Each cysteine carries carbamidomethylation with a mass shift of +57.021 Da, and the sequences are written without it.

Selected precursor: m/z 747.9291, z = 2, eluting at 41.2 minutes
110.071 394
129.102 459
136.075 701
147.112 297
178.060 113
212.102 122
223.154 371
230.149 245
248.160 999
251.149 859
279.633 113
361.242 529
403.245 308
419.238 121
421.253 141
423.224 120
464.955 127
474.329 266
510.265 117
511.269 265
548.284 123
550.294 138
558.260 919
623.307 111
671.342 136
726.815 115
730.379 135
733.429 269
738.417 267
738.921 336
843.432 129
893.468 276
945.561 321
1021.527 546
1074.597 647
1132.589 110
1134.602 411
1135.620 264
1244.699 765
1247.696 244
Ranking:
1. HLK[Acetyl]EETIQIITK 80%
2. [Acetyl]-HLKEETIQIITK 20%
Localization is not certain.
Protein: Ubiquitin carboxyl-terminal hydrolase 25 (USP25, Q9UHP3)
Matched peaks for the leading candidate:
147.112 y(1)
248.160 y(2)
361.242 y(3)
474.329 y(4)
945.561 y(8)
1074.597 y(9)
1244.699 y(10)
251.149 b(2)
421.253 b(3)
550.294 b(4)
893.468 b(7)
1021.527 b(8)
511.269 b(8)^2
1134.602 b(9)
1247.696 b(10)
129.102 y(1)-18
230.149 y(2)-18
403.245 b(3)-18
223.154 a(2)
738.921 parent-18^2
110.071 imm. H

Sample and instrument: The analysed material came from Homo sapiens. Proteolytic enzyme: trypsin. Precursors were fragmented using HCD.